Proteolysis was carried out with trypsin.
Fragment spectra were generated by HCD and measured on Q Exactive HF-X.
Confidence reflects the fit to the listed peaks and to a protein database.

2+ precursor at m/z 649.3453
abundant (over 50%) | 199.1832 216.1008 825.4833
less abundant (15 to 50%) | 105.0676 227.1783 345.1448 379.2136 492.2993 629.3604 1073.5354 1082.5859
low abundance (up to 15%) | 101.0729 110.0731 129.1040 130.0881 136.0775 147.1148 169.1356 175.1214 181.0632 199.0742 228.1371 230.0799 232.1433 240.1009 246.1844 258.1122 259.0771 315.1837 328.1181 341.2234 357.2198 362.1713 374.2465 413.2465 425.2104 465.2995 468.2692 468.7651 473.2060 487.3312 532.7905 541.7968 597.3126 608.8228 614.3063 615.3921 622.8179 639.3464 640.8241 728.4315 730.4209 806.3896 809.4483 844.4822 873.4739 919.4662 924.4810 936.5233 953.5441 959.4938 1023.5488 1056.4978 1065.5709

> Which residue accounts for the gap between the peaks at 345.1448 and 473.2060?
The residue mass of glutamine (Q) is 128.0586, which matches the gap of 128.0612.

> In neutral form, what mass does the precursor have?
1296.676 Da, found by subtracting 1.00728 from the m/z and multiplying the difference by 2.

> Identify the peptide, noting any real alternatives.
SQEQPVHIFGR (confidence 99%)

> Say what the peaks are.
Imm-Q = 101.07, Imm-H = 110.07, y1 = 175.12, b2-NH3 = 199.07, b2 = 216.10, y2 = 232.14, int(QE-H2O) = 240.10, int(QE) = 258.11, y5^2 = 315.18, b3-NH3 = 328.12, b3 = 345.14, y3 = 379.21, y7^2 = 413.25, y8-NH3^2 = 468.77, b4 = 473.21, y4 = 492.30, y9-H2O^2 = 532.79, y9^2 = 541.80, y10-NH3^2 = 597.31, y5 = 629.36, y6 = 728.43, b7 = 806.39, y7 = 825.48, y8-NH3 = 936.52, y8 = 953.54, y9-NH3 = 1065.57, y9 = 1082.59

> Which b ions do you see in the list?
b2, b3, b4 and b7.

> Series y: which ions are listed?
y1, y2, y3, y4, y5, y6, y7, y8 and y9.